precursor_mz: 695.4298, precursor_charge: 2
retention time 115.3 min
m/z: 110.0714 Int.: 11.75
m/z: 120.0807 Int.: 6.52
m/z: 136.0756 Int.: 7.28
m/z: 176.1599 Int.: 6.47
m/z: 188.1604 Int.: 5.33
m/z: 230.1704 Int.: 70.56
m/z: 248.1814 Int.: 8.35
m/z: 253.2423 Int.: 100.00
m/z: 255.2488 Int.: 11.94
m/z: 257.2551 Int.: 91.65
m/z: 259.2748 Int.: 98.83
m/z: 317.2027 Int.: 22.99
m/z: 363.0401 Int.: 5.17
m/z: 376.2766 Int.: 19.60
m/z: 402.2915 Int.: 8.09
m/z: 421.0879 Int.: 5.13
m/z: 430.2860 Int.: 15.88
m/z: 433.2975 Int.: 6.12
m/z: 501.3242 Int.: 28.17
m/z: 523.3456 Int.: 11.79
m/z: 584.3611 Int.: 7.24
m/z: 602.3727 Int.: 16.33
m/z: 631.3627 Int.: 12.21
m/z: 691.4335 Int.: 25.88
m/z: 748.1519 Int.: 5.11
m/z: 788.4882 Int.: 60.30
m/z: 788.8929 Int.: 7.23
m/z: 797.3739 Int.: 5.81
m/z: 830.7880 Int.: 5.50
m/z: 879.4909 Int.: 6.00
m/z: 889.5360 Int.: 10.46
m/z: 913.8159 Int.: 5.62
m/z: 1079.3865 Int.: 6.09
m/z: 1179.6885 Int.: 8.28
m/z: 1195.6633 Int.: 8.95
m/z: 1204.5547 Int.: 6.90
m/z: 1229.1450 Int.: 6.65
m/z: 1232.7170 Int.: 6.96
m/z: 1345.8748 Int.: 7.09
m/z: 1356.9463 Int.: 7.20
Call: [TMT6plex]-SIATPPAFK[TMT6plex] (confidence 0.99)
Modified residues: a TMT 6/10/11-plex tag on the N-terminus and a TMT 6/10/11-plex tag on K9 | Formula: C60[13C]8H110N12[15N]2O16 | Monoisotopic mass: 1388.8433 Da | Precursor error: +1.2 ppm | Cleavages seen: 7 of 8 | Protein's organism: Mytilus galloprovincialis | Observed mass: 1388.845 Da
Peak labels:
m/z: 110.0714 Int.: 11.75 <n/a>
m/z: 120.0807 Int.: 6.52 <imm(F)>
m/z: 136.0756 Int.: 7.28 <n/a>
m/z: 176.1599 Int.: 6.47 <n/a>
m/z: 188.1604 Int.: 5.33 <n/a>
m/z: 230.1704 Int.: 70.56 <intact tag>
m/z: 248.1814 Int.: 8.35 <n/a>
m/z: 253.2423 Int.: 100.00 <n/a>
m/z: 255.2488 Int.: 11.94 <n/a>
m/z: 257.2551 Int.: 91.65 <n/a>
m/z: 259.2748 Int.: 98.83 <n/a>
m/z: 317.2027 Int.: 22.99 <b1>
m/z: 363.0401 Int.: 5.17 <n/a>
m/z: 376.2766 Int.: 19.60 <y1>
m/z: 402.2915 Int.: 8.09 <a2>
m/z: 421.0879 Int.: 5.13 <n/a>
m/z: 430.2860 Int.: 15.88 <b2>
m/z: 433.2975 Int.: 6.12 <n/a>
m/z: 501.3242 Int.: 28.17 <b3>
m/z: 523.3456 Int.: 11.79 <y2>
m/z: 584.3611 Int.: 7.24 <b4-H2O>
m/z: 602.3727 Int.: 16.33 <b4>
m/z: 631.3627 Int.: 12.21 <n/a>
m/z: 691.4335 Int.: 25.88 <y4>
m/z: 748.1519 Int.: 5.11 <n/a>
m/z: 788.4882 Int.: 60.30 <y5>
m/z: 788.8929 Int.: 7.23 <n/a>
m/z: 797.3739 Int.: 5.81 <n/a>
m/z: 830.7880 Int.: 5.50 <n/a>
m/z: 879.4909 Int.: 6.00 <n/a>
m/z: 889.5360 Int.: 10.46 <y6>
m/z: 913.8159 Int.: 5.62 <n/a>
m/z: 1079.3865 Int.: 6.09 <n/a>
m/z: 1179.6885 Int.: 8.28 <n/a>
m/z: 1195.6633 Int.: 8.95 <n/a>
m/z: 1204.5547 Int.: 6.90 <n/a>
m/z: 1229.1450 Int.: 6.65 <n/a>
m/z: 1232.7170 Int.: 6.96 <n/a>
m/z: 1345.8748 Int.: 7.09 <n/a>
m/z: 1356.9463 Int.: 7.20 <n/a>

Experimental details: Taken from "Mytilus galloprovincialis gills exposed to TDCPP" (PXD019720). Source species: Mytilus galloprovincialis. Sample details: run type: fraction series; material: gills; mixed conditions: control, solvent control (acetone) and TDCPP 10 µg/L at 7 and 28 days; extract: high pH reversed-phase peptide fraction; fraction: fraction 7. The protease here was trypsin. Which instrument? LTQ Orbitrap Elite.